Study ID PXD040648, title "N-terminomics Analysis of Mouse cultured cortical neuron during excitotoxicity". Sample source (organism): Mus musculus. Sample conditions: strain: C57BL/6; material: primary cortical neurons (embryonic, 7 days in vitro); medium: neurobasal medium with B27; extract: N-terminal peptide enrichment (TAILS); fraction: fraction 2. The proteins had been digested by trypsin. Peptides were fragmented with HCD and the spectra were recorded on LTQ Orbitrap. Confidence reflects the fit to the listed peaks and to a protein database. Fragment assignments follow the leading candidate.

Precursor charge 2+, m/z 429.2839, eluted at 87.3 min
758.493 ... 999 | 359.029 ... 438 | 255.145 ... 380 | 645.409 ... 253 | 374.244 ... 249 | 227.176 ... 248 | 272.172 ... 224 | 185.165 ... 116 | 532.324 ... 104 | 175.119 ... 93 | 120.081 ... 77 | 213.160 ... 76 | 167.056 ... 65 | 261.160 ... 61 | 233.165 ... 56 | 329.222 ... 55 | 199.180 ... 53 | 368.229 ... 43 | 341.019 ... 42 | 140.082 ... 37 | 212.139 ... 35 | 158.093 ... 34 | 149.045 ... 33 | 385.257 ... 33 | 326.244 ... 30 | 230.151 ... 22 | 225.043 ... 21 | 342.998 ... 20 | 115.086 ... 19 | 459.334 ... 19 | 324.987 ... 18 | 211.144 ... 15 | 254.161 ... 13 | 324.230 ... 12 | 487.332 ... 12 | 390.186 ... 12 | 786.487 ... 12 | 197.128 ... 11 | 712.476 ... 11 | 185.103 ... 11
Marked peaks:
m/z 175.119: y1
m/z 272.172: y2
m/z 385.257: y3
m/z 532.324: y4
m/z 645.409: y5
m/z 758.493: y6
m/z 213.160: b2
m/z 326.244: b3
m/z 158.093: y1-NH3
m/z 254.161: y2-H2O
m/z 255.145: y2-NH3
m/z 368.229: y3-NH3
m/z 185.165: a2
m/z 199.180: internal LL-CO
m/z 211.144: internal IP
m/z 227.176: internal LL
m/z 233.165: internal LF-CO
m/z 261.160: internal LF
m/z 374.244: internal LLF
m/z 487.332: internal LLFI
m/z 120.081: imm. F
Assignment: (+28.03)-ALLFIPR (probable, 90%)
Mods: dimethylation on the N-terminus; Chemical formula: C43H72N10O8; Theoretical neutral mass: 856.5535 Da; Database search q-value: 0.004; Neutral mass: 856.553 Da; Order taken from the database: none